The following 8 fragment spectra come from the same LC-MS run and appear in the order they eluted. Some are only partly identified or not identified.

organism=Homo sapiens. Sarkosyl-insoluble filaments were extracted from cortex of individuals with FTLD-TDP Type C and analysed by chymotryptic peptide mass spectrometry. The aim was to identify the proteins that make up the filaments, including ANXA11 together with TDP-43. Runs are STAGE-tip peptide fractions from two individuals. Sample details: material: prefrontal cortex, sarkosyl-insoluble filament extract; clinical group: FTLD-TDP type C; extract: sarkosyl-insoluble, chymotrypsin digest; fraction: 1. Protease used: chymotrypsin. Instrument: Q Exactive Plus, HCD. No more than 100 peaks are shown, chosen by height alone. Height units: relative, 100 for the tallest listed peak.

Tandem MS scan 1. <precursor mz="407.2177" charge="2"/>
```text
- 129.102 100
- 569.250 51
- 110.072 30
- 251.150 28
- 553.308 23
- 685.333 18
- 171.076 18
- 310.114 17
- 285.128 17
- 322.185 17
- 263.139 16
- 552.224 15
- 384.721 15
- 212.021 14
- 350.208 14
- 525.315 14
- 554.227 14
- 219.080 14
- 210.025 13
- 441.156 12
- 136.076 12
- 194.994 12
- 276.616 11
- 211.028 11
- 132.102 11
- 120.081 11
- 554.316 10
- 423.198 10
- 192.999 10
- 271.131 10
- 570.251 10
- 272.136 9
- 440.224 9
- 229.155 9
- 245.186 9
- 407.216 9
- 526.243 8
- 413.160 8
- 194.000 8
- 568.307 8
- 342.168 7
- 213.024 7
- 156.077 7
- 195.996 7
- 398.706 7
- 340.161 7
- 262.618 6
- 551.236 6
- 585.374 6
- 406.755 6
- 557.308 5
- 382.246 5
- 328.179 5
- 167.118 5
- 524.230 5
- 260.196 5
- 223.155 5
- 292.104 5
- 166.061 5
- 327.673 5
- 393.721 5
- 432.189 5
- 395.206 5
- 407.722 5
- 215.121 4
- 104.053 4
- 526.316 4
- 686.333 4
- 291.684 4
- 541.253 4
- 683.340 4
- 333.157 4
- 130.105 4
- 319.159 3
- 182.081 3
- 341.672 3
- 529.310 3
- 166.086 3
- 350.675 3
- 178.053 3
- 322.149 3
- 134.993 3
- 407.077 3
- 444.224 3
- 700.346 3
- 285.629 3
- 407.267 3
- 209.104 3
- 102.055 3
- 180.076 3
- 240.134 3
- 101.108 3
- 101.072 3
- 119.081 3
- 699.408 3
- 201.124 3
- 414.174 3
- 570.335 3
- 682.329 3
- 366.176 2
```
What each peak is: -
Match: unassigned
Neutral mass: 812.421 Da

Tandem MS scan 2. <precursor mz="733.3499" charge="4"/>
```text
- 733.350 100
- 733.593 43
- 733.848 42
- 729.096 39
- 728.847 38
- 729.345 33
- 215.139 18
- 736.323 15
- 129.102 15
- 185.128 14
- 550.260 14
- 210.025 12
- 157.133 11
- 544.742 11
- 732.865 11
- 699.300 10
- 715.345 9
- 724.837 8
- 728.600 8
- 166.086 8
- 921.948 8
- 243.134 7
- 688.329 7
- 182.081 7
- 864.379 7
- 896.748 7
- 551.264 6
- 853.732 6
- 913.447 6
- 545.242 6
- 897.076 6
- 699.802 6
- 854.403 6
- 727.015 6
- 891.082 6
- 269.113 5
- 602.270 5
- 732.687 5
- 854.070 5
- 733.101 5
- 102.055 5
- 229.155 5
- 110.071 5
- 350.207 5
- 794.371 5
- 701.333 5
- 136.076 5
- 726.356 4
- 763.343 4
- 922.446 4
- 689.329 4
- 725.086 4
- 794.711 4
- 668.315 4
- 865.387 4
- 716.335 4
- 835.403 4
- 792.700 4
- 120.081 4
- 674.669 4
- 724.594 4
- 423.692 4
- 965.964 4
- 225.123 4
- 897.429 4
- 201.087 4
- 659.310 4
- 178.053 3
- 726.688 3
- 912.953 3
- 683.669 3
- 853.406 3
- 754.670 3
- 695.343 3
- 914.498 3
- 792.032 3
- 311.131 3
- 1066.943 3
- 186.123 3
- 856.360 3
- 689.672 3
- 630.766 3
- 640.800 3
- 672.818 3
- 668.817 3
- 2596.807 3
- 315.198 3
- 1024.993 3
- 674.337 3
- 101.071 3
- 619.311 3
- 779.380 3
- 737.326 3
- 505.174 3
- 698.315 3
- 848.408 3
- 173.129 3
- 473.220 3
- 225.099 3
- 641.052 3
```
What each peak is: -
Match: no confident match
Neutral mass: 2929.370 Da

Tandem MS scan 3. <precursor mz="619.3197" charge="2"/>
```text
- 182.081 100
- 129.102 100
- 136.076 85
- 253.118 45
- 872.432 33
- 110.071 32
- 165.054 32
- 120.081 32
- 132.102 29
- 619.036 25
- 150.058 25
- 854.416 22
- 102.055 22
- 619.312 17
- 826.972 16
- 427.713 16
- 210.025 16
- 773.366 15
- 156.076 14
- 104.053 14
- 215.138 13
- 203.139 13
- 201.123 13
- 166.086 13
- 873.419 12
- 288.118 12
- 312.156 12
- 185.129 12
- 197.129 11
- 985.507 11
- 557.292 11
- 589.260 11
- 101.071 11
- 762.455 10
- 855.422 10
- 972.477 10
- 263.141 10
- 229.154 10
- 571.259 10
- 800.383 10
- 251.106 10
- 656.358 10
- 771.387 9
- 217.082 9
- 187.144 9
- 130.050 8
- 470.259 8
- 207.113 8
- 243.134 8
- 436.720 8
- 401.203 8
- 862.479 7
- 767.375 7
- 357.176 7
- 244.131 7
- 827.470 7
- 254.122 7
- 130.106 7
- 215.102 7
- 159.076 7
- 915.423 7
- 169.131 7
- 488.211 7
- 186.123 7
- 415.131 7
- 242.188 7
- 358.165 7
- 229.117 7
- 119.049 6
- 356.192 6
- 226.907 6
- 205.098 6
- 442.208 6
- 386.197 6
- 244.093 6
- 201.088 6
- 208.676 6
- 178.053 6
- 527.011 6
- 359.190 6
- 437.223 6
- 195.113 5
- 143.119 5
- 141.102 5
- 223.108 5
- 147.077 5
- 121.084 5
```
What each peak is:
| m/z | ion |
|---|---|
| 182.081 | y1 +Y |
| 253.118 | y2 +A |
| 243.134 | b2 +IE |
| 557.292 | b5 +DKA |
| 656.358 | b6 +V |
| 771.387 | b7 +D |
| 386.197 | b7++ |
| 872.432 | b8 +T |
| 436.720 | b8++ |
| 854.416 | b8-H2O |
| 427.713 | b8-H2O++ |
| 215.138 | a2 |
| 401.203 | DTLA internal |
| 102.055 | Imm-E |
| 136.076 | Imm-Y |
| 254.122 | y2 M+1 |
| 437.223 | b8++ M+1 |
| 855.422 | b8-H2O M+1 |
Match: IEDKAVDTLAY
Reliability: confident
Formula: C55H88N12O20
Theoretical neutral mass: 1236.6238 Da
Explained intensity: 34%
Backbone bonds with an ion: 7 of 10
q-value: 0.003
Source protein: ATPase WRNIP1 (WRNIP1, Q96S55)
Neutral mass: 1236.625 Da
Order not shown by the fragments: I1-E2, D3-A5

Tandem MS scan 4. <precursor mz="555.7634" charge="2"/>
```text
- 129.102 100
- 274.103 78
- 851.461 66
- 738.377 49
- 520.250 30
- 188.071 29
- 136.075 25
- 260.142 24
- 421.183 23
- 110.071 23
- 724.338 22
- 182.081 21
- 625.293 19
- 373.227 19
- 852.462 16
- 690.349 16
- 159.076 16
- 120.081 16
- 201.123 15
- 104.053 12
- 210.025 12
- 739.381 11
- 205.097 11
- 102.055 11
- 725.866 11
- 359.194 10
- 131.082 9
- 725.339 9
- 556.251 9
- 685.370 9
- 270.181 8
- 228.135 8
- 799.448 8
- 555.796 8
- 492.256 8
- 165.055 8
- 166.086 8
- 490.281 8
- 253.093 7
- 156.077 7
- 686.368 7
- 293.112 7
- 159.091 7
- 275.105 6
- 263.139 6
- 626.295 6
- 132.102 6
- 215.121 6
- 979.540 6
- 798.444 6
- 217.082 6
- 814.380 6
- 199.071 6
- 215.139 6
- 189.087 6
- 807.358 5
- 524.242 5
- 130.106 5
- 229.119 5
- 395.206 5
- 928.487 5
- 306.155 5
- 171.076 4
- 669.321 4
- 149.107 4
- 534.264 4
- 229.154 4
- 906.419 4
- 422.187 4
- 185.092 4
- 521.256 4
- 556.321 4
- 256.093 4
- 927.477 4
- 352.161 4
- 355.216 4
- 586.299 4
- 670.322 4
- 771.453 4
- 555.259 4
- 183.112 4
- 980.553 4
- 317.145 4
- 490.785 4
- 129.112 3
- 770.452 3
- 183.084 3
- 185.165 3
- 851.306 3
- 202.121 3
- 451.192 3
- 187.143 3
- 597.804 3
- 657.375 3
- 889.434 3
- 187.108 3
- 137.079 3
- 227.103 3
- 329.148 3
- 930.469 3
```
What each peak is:
| m/z | ion |
|---|---|
| 205.097 | y1 +W |
| 724.338 | y6 |
| 159.076 | b2 +TG |
| 274.103 | b3 +D |
| 807.358 | b8 |
| 906.419 | b9 +V |
| 256.093 | b3-H2O |
| 131.082 | a2 |
| 110.071 | Imm-H |
| 159.091 | Imm-W |
| 275.105 | b3 M+1 |
| 725.339 | y6 M+1 |
Match: TGDIPAHDVW
Reliability: leaning
Neutral mass: 1109.512 Da

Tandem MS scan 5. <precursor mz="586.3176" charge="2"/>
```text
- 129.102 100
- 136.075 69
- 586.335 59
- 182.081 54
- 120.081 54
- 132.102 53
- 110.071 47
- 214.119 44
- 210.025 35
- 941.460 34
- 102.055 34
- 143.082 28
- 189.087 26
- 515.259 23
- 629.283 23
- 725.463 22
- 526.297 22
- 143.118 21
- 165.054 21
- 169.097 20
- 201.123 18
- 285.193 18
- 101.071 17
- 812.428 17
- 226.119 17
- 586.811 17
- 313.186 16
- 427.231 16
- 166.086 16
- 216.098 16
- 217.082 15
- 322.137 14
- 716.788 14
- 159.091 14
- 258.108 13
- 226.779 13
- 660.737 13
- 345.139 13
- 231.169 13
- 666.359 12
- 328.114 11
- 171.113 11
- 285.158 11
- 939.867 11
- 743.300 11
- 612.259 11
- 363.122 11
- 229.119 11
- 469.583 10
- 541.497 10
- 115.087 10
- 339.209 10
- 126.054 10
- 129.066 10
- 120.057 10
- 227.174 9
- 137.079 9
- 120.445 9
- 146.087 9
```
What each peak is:
| m/z | ion |
|---|---|
| 132.102 | y1 +L |
| 231.169 | y2 +V |
| 143.082 | b2 +AA |
| 214.119 | b3 +A |
| 313.186 | b4 +V |
| 427.231 | b6 +GG |
| 526.297 | b7 +V |
| 812.428 | b10 +ASQ |
| 941.460 | b11 +E |
| 666.359 | b9-H2O |
| 115.087 | a2 |
| 285.193 | a4 |
| 285.158 | AVGG internal |
| 345.139 | SQE internal |
| 101.071 | Imm-Q |
| 102.055 | Imm-E |
Match: AAAVGGVASQEVL
Reliability: confident
Formula: C50H86N14O18
Theoretical neutral mass: 1170.6245 Da
Explained intensity: 28%
Backbone bonds with an ion: 8 of 12
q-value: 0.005
Source protein: Ubiquitin-like modifier-activating enzyme 6 (UBA6, A0AVT1)
Neutral mass: 1170.621 Da
Order not shown by the fragments: A8-Q10

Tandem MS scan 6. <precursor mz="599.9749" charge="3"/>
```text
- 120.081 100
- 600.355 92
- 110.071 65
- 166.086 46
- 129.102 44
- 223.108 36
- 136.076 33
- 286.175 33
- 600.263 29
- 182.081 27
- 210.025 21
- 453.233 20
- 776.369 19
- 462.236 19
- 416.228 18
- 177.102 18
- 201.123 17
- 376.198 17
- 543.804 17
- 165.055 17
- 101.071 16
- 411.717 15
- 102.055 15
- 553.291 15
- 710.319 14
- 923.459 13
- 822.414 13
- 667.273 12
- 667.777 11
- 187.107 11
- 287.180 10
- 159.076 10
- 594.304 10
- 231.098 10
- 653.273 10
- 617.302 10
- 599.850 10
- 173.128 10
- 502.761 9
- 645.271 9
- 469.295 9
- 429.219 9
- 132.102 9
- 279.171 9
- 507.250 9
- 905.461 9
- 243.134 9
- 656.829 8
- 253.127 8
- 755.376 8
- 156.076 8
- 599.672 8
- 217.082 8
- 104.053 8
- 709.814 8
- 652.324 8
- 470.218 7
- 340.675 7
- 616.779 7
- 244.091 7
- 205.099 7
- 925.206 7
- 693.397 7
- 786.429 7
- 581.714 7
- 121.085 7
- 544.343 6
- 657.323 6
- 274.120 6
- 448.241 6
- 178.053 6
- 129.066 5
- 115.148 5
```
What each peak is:
| m/z | ion |
|---|---|
| 132.102 | y1 +L |
| 279.171 | y2 +F |
| 416.228 | y3 +H |
| 776.369 | y6 +TQM |
| 617.302 | y11++ |
| 159.076 | b2 +TG |
| 340.675 | b6++ |
| 376.198 | b7++ +A |
| 822.414 | b8 +A |
| 411.717 | b8++ |
| 923.459 | b9 +T |
| 462.236 | b9++ |
| 429.219 | y7-H2O++ |
| 755.376 | y13-NH3++ |
| 905.461 | b9-H2O |
| 453.233 | b9-H2O++ |
| 502.761 | b10-H2O++ |
| 553.291 | b11-H2O++ |
| 594.304 | parent-NH3+++ |
| 173.128 | TV-CO internal |
| 201.123 | TV internal |
| 101.071 | Imm-Q |
| 104.053 | Imm-M |
| 110.071 | Imm-H |
| 120.081 | Imm-F |
| 121.085 | Imm-F M+1 |
Match: TGLHRDAATVTQMHFL
Reliability: confident
Formula: C78H124N24O23S
Theoretical neutral mass: 1796.8992 Da
Explained intensity: 40%
Backbone bonds with an ion: 10 of 15
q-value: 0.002
Source protein: Lethal(2) giant larvae protein homolog 1 (LLGL1, Q15334)
Neutral mass: 1796.903 Da
Order not shown by the fragments: T1-G2, L3-R5, T11-M13

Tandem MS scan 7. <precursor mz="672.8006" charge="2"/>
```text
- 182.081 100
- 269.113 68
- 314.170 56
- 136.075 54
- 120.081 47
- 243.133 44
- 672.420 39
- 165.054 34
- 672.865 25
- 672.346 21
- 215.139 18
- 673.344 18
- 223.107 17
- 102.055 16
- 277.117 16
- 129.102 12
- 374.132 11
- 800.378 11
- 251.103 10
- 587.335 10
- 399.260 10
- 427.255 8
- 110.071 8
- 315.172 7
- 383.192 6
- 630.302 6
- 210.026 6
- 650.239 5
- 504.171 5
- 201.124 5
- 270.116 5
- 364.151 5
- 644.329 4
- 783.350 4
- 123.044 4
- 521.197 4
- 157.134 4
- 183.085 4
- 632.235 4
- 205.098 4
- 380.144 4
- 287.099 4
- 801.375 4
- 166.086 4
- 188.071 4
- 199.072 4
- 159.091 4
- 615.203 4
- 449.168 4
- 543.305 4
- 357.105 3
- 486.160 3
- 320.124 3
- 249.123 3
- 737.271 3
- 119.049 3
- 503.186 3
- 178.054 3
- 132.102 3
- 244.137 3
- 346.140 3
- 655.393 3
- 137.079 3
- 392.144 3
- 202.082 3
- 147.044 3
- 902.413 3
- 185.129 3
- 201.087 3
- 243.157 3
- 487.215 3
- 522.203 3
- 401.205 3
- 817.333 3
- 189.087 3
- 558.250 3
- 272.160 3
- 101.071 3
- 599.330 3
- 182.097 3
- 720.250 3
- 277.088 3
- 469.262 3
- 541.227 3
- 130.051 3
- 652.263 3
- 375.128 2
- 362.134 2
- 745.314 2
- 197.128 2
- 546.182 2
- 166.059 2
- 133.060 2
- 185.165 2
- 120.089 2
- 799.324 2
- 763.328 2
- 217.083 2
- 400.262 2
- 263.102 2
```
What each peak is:
| m/z | ion |
|---|---|
| 182.081 | y1 +Y |
| 269.113 | y2 +S |
| 243.133 | b2 +IE |
| 314.170 | b3 +A |
| 427.255 | b4 +I |
| 800.378 | b8 |
| 251.103 | y2-H2O |
| 380.144 | y3-H2O |
| 783.350 | b8-NH3 |
| 215.139 | a2 |
| 399.260 | a4 |
| 157.134 | AI-CO internal |
| 185.129 | AI internal |
| 189.087 | ES-CO internal |
| 199.072 | ES-H2O internal |
| 201.087 | EA internal |
| 201.124 | IS internal |
| 202.082 | SN internal |
| 217.083 | ES internal |
| 249.123 | FE-CO internal |
| 263.102 | DF internal |
| 272.160 | AIS internal |
| 277.117 | FE internal |
| 287.099 | NGD internal |
| 320.124 | GDF internal |
| 346.140 | FES-H2O internal |
| 364.151 | FES internal |
| 374.132 | SNGD internal |
| 392.144 | DFE internal |
| 401.205 | EAIS internal |
| 449.168 | GDFE internal |
| 102.055 | Imm-E |
| 120.081 | Imm-F |
| 136.075 | Imm-Y |
| 137.079 | Imm-Y M+1 |
| 183.085 | y1 M+1 |
| 244.137 | b2 M+1 |
| 270.116 | y2 M+1 |
| 315.172 | b3 M+1 |
| 400.262 | a4 M+1 |
| 801.375 | b8 M+1 |
Match: IEAISNGDFESY
Reliability: confident
Formula: C59H85N13O23
Theoretical neutral mass: 1343.5881 Da
Explained intensity: 62%
Backbone bonds with an ion: 6 of 11
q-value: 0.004
Source protein: Calcium/calmodulin-dependent protein kinase type II subunit alpha (CAMK2A, Q9UQM7)
Neutral mass: 1343.587 Da
Order not shown by the fragments: I1-E2, S5-D8, F9-E10

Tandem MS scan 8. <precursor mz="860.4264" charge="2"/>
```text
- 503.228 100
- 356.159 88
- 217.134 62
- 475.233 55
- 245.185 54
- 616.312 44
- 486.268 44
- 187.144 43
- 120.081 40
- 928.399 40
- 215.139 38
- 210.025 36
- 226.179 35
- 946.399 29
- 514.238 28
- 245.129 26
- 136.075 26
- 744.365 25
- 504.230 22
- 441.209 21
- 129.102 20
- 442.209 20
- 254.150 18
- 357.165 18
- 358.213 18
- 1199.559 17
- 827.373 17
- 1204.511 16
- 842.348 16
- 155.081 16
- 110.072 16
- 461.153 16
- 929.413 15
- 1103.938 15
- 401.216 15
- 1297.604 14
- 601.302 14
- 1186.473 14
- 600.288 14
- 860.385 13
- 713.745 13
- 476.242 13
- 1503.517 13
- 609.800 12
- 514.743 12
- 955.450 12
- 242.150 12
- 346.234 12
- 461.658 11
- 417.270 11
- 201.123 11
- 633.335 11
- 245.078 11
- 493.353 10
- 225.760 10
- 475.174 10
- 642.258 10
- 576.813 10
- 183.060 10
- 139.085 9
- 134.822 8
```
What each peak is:
| m/z | ion |
|---|---|
| 245.185 | y2 +LL |
| 346.234 | y3 +T |
| 417.270 | y4 +A |
| 356.159 | b3 +[-17.0265]-QFP |
| 503.228 | b4 +F |
| 616.312 | b5 +L |
| 744.365 | b6 +Q |
| 1204.511 | b10 |
| 475.233 | a4 |
| 358.213 | PFL internal |
| 461.153 | DEDT internal |
| 486.268 | PFLQ internal |
| 120.081 | Imm-F |
| 357.165 | b3 M+1 |
| 504.230 | b4 M+1 |
Match: [-17.0265]-QFPFLQDEDTVATLL
Reliability: confident
Formula: C80H118N16O26
Theoretical neutral mass: 1718.8403 Da
Explained intensity: 40%
Backbone bonds with an ion: 8 of 14
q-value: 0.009
Source protein: 2',3'-cyclic-nucleotide 3'-phosphodiesterase (CNP, P09543)
Neutral mass: 1718.838 Da
Order not shown by the fragments: Q1-P3, D7-T10